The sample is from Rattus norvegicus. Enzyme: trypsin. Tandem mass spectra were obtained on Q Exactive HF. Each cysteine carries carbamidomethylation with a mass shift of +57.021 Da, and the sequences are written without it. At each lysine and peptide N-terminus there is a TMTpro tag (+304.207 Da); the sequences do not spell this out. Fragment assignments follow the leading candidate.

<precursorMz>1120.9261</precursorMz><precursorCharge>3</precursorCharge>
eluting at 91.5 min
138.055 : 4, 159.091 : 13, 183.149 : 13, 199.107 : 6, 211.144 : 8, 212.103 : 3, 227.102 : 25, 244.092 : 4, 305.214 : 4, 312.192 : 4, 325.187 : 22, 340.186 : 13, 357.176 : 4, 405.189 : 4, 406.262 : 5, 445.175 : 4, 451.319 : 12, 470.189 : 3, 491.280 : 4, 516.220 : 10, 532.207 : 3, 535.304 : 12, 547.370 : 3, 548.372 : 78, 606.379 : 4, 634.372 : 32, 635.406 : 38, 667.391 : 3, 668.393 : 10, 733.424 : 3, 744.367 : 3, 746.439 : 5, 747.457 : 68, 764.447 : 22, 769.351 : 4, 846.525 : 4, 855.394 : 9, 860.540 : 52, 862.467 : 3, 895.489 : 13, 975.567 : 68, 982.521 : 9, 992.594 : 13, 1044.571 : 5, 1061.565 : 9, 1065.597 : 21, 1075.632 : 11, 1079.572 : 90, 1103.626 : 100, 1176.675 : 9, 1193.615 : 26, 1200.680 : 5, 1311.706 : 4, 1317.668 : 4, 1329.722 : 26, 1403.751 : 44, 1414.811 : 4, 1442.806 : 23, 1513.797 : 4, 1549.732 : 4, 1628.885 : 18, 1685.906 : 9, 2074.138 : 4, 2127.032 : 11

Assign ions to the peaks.
451.319 y1, 548.372 y2, 635.406 y3, 764.447 y4, 895.489 y5, 982.521 y6, 1079.572 y7, 1193.615 y8, 1403.751 y10, 406.262 b1, 535.304 b2, 634.372 b3, 747.457 b4, 860.540 b5, 975.567 b6, 1103.626 b7, 1200.680 b8, 1329.722 b9, 1442.806 b10, 1628.885 b11, 1685.906 b12, 746.439 y4-H2O, 1061.565 y7-H2O, 1513.797 y11-H2O, 1311.706 b9-H2O, 606.379 a3, 1075.632 a7, 1414.811 a10, 183.149 int(PI-CO), 199.107 int(PE-CO), 211.144 int(PI), 212.103 int(NP), 227.102 int(PE), 244.092 int(DQ), 325.187 int(PIN), 340.186 int(PEI), 357.176 int(LDQ), 445.175 int(PSME), 470.189 int(DQPE), 532.207 int(PSMES), 159.091 imm W, 305.214 cleaved tag

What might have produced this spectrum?
TEVLLDQPEIWGSGQPINPSMESPK, high

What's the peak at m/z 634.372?
The ion observed at m/z 634.372 is b3. It represents the first 3 residues (TEV), charge 1+.